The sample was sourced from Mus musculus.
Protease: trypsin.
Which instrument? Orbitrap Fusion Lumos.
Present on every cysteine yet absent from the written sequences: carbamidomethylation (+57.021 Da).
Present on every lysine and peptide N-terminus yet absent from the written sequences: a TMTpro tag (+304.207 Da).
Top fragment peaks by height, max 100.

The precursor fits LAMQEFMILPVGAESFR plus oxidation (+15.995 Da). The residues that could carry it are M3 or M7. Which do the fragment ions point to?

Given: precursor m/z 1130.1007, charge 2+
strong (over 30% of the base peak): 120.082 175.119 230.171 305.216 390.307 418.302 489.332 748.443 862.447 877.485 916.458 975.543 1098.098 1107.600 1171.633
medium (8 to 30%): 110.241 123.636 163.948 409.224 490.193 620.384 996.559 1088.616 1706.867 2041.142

Site = M7; peptide = LAMQEFM[Oxidation]ILPVGAESFR. It is M7, and not M3, that fits b3 at 620.384, b4 at 748.443 and b5 at 877.485.

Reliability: 99%
Annotation: 120.08 = immonium F, 175.12 = y1, 305.22 = whole tag, 390.31 = a1, 409.22 = y3, 418.30 = b1, 489.33 = b2, 620.38 = b3, 748.44 = b4, 862.45 = y8, 877.49 = b5, 975.54 = y9, 1088.62 = y10, 1107.60 = b7-64, 1706.87 = y15-64